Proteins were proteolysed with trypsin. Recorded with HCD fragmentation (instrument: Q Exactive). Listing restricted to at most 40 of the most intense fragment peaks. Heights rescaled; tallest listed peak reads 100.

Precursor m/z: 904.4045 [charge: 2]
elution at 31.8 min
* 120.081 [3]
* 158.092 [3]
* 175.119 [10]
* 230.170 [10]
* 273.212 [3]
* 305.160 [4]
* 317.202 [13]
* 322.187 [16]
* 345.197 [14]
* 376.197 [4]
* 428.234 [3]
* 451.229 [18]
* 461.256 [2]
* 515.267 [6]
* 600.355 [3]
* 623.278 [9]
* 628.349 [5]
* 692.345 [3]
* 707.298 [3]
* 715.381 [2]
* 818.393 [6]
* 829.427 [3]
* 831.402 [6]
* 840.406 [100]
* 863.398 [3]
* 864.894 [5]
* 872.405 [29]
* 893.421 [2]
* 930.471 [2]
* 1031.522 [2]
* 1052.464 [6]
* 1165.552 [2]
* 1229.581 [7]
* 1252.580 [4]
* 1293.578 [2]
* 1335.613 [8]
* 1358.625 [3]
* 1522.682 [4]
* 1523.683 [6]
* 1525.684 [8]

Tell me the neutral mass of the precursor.
1806.794 Da, the result of (m/z minus 1.00728) times 2.

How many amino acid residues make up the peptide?
The peptide is 13 residues long.

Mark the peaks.
mz,ion
120.081,imm. F
158.092,y1-NH3
175.119,y1
230.170,cleaved tag
305.160,y2-NH3
317.202,a1
322.187,y2
345.197,b1
428.234,b2-CH4SO
451.229,y3
515.267,b3-CH4SO
628.349,b4-CH4SO
692.345,b4
715.381,b5-CH4SO
829.427,b6-CH4SO
872.405,precursor-CH4SO++
893.421,b6
930.471,b7-CH4SO
1031.522,b8-CH4SO
1052.464,y9-CH4SO
1165.552,y10-CH4SO
1252.580,y11-CH4SO
1293.578,b10-CH4SO

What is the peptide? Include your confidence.
1. (+229.16)-DM(+15.99)SISNTTM(+15.99)DEFR [0.99]

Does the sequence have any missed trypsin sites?
It has none.